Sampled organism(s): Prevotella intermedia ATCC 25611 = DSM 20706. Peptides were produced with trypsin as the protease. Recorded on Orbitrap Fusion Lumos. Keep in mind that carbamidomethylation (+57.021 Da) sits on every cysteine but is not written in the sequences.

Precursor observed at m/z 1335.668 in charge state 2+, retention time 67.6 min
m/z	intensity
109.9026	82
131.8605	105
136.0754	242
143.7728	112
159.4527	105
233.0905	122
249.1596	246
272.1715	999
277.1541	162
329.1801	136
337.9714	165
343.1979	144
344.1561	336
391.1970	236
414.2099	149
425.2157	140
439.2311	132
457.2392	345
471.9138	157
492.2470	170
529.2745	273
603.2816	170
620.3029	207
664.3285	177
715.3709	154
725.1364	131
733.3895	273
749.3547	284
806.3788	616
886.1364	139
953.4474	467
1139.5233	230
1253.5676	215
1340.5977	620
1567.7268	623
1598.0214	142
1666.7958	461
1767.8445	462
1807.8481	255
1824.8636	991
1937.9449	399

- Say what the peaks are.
  y2+ +PR: 272.1715
y5+ +AGE: 529.2745
y7+ +GY: 749.3547
y8+ +G: 806.3788
y9+ +F: 953.4474
y10+ +W: 1139.5233
y11+ +N: 1253.5676
y12+ +S: 1340.5977
y14+ +NL: 1567.7268
y15+ +V: 1666.7958
y16+ +T: 1767.8445
y17+ +G: 1824.8636
y18+ +L: 1937.9449
b2+ +YI: 277.1541
b3+ +N: 391.1970
b4+ +T: 492.2470
b5+ +Q: 620.3029
b6+ +L: 733.3895
y17-NH3+: 1807.8481
b5-NH3+: 603.2816
b6-H2O+: 715.3709
a2+: 249.1596
int INT: 329.1801
int TQL: 343.1979
int NTQ: 344.1561
int INTQ: 457.2392
immonium Y: 136.0754

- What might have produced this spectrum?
  YINTQLLGTVNLSNWFGGYAGEPR, 99%

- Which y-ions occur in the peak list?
  y2, y5, y7, y8, y9, y10, y11, y12, y14, y15, y16, y17 and y18.

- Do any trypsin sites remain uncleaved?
  Missed sites: 0.